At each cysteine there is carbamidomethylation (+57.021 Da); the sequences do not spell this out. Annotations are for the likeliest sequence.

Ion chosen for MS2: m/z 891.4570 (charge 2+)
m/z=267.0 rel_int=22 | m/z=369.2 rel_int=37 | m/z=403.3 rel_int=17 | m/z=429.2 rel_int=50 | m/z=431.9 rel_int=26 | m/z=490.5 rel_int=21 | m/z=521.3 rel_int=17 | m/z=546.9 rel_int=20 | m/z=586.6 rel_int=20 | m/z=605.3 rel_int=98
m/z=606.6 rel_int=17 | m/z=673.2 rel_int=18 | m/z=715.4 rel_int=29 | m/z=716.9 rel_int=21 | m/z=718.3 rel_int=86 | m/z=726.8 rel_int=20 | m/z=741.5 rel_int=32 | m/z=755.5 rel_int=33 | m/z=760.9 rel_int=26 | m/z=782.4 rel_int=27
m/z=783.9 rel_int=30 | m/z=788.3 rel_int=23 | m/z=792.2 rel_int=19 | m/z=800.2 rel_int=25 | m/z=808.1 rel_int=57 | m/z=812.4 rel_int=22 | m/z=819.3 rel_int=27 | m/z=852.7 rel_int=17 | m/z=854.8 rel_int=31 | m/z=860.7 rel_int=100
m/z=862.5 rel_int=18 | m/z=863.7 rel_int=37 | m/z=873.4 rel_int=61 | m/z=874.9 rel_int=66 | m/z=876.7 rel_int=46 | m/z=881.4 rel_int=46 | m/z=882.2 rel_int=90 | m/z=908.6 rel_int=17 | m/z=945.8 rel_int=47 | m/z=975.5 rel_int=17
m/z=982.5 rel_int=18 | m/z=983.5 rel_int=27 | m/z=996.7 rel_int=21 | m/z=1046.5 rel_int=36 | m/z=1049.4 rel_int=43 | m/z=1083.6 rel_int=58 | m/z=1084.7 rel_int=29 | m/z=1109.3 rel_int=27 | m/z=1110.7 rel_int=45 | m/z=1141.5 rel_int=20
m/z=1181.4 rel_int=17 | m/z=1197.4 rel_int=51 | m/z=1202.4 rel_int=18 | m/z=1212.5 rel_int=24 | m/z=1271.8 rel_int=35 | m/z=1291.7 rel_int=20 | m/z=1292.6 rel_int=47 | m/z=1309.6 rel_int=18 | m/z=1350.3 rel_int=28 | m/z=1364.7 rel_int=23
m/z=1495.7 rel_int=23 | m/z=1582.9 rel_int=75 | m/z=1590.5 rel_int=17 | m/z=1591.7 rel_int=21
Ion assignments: 403.3: y3, 605.3: y5, 718.3: y6, 881.4: y7, 982.5: y8, 1083.6: y9, 1309.6: y11, 1495.7: y12, 1582.9: y13, 792.2: y13(2+), 1292.6: b11, 1291.7: y11-H2O, 782.4: b7-H2O, 1046.5: b9-H2O, 882.2: precursor-H2O(2+), 1084.7: y9 M+1
Match: AQSWLLTTYLDSDLR
Probability: 99%
Close rivals: none found
Chemical formula: C80H124N20O26
Precursor mass error: -0.1 ppm
Share of listed intensity explained: 33%

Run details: Sample source (organism): Ceratopteris richardii. Experimental condition: run type: fraction series; material: frond extract; extract: native extract, size exclusion chromatography. Protease used: trypsin. The measurements were made on Orbitrap Fusion. The fragment scans are low resolution (about ±0.5 m/z).